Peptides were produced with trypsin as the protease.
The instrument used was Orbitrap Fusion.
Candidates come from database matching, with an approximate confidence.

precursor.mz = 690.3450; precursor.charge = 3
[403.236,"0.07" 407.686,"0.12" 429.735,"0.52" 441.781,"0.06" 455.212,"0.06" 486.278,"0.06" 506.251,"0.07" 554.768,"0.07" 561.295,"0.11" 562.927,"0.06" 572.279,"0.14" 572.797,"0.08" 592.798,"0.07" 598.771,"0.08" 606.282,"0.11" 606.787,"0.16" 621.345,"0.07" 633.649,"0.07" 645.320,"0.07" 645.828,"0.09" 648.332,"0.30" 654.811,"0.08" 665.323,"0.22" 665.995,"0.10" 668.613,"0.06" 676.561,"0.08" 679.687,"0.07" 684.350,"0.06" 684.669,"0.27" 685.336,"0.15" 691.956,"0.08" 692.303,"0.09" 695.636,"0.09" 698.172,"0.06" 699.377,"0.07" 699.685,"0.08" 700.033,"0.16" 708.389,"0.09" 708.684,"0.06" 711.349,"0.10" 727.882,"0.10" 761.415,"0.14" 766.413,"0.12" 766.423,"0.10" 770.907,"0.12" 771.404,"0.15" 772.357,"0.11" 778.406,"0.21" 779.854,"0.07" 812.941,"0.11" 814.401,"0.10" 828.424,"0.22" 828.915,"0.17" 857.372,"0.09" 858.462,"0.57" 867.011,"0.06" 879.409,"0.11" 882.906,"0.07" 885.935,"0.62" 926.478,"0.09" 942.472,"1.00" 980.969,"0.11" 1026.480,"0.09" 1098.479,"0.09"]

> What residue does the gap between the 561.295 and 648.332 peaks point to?
Gap 87.037: serine (S), residue mass 87.032.

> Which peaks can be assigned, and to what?
- 403.236: y3 +DLR
- 561.295: y5 +GT
- 648.332: y6 +S
- 761.415: y7 +L
- 858.462: y8 +P
- 429.735: y8^2+
- 486.278: y9^2+ +I
- 770.907: y15^2+
- 828.424: y16^2+ +D
- 885.935: y17^2+ +D
- 942.472: y18^2+ +L
- 772.357: b7
- 1098.479: b11
- 606.282: b12^2+ +I
- 654.811: b13^2+ +P
- 711.349: b14^2+ +L
- 455.212: b9-NH3^2+
- 882.906: b18-NH3^2+
- 684.350: p-H2O^3+
- 684.669: p-NH3^3+
- 606.787: b12^2+ isotope
- 771.404: y15^2+ isotope

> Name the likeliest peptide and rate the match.
GQLDDSRPGN(deam)GIPLSGTDLR 95%

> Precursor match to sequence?
m/z calculated: 690.3468. Resulting error: -2.6 ppm.

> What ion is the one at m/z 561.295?
Ion y5 is the peak at m/z 561.295: the last 5 residues (GTDLR), charge 1+.

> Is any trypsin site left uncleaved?
No.

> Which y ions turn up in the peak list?
y3, y5, y6, y7, y8, y9, y15, y16, y17 and y18.